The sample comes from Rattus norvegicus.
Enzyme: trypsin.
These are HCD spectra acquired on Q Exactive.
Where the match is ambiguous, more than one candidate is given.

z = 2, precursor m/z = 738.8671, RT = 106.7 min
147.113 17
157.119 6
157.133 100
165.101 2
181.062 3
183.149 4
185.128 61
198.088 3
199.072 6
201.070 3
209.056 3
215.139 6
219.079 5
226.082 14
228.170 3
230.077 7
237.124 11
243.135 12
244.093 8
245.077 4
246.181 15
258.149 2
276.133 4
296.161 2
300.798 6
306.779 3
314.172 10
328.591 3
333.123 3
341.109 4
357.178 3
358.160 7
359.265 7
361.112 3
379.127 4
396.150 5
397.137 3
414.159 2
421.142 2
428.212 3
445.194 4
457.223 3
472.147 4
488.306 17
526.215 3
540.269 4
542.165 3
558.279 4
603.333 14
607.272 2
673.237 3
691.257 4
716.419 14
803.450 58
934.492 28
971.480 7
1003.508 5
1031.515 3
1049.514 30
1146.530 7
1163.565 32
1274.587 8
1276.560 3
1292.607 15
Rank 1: ALENN[+0.9840]MSLDEIVK - confident, 99%
Modifications: deamidation on N5
Chemical formula: C62H105N15O24S
Theoretical neutral mass: 1475.7178 Da
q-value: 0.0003
Protein match: Carbamoyl-phosphate synthase [ammonia], mitochondrial (Cps1, P07756)
Organism: Rattus norvegicus
Order not shown by the fragments: A1-L2
Peaks accounted for:
* 147.113 = y1
* 157.133 = a2
* 185.128 = b2
* 201.070 = MS-H2O internal
* 215.139 = LE-CO internal
* 219.079 = MS internal
* 226.082 = EN-H2O internal
* 228.170 = y2-H2O
* 230.077 = NN[+0.9840] internal
* 243.135 = LE internal
* 244.093 = EN internal
* 245.077 = DE internal
* 246.181 = y2
* 296.161 = b3-H2O
* 314.172 = b3
* 357.178 = LEN internal
* 358.160 = LDE internal
* 359.265 = y3
* 428.212 = b4
* 445.194 = SLDE internal
* 488.306 = y4
* 526.215 = b5-NH3
* 603.333 = y5
* 716.419 = y6
* 803.450 = y7
* 934.492 = y8
* 1031.515 = y9-H2O
* 1049.514 = y9
* 1146.530 = y10-NH3
* 1163.565 = y10
* 1274.587 = y11-H2O
* 1292.607 = y11